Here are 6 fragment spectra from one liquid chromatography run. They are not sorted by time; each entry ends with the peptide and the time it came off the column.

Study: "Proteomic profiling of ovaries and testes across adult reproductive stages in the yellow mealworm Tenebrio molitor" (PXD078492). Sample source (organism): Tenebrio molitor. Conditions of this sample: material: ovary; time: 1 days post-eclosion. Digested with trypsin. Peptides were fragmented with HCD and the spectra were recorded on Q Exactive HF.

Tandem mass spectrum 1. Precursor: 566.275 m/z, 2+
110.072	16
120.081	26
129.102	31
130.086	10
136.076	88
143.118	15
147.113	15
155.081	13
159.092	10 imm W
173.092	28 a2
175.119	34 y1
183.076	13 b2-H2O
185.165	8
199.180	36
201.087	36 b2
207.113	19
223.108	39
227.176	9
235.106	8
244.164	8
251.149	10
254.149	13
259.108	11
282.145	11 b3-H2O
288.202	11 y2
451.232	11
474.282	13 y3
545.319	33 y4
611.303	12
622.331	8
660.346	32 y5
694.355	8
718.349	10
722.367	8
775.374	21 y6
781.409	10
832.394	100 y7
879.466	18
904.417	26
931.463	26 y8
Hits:
- EAVGDDAWLR [near certain]
Eluted at 65.7 min

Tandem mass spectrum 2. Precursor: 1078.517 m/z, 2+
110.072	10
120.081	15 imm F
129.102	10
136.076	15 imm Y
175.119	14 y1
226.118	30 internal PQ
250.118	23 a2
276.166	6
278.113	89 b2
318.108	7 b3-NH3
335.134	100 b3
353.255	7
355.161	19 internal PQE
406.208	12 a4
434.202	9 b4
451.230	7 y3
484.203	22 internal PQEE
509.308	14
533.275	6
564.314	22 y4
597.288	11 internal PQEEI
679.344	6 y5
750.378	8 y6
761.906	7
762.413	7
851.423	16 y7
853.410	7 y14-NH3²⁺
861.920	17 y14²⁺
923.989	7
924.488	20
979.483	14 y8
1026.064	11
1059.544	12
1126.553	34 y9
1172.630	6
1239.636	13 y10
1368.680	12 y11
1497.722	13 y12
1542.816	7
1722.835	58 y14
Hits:
- NYGVPQEEIFQTADLFER [near certain]
Eluted at 115.6 min

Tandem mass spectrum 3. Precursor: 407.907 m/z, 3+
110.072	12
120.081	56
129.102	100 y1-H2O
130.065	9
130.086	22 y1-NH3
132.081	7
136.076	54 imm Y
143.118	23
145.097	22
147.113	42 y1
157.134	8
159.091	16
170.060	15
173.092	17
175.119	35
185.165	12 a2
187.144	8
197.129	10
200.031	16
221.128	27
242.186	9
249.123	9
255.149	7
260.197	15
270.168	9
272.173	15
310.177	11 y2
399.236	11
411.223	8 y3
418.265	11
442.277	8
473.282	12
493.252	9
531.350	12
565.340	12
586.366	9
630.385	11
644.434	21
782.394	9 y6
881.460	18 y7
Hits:
- VLKVELETYK [near certain]
Eluted at 53.7 min

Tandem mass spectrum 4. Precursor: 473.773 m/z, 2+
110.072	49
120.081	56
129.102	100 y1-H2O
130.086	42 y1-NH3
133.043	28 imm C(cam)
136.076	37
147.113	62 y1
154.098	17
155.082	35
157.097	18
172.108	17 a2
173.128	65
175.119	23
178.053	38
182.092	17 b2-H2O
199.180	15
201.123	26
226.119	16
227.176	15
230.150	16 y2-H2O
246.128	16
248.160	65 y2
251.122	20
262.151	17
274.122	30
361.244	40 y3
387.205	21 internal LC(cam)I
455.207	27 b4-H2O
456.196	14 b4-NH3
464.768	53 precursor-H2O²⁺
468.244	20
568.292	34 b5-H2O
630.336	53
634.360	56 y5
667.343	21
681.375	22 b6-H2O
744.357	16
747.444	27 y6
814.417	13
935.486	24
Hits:
- QALC(cam)ILTK [near certain]
Eluted at 49.8 min

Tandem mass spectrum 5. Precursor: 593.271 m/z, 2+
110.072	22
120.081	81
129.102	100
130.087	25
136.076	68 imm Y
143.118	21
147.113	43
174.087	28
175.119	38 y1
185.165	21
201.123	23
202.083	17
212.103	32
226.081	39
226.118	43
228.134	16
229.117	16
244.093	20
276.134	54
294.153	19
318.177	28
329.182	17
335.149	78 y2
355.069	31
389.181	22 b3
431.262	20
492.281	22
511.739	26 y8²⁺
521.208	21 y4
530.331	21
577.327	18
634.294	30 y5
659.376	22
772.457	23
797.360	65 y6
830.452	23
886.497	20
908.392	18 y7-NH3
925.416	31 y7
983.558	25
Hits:
- YPQYLADC(cam)R [near certain]
Eluted at 50.1 min

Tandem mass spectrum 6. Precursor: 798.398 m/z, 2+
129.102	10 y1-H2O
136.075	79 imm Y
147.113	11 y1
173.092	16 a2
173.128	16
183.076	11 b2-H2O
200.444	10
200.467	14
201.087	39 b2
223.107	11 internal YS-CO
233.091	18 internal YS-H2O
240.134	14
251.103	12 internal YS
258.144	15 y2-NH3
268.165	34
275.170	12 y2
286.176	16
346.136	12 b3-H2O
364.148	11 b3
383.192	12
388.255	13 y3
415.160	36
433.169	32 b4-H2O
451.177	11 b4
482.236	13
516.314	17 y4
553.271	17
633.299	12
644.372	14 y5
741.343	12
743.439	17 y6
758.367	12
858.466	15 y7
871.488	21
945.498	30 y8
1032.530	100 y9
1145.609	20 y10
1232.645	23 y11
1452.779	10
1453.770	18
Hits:
- EAYSISSDVQQIQK [near certain]
Eluted at 68.0 min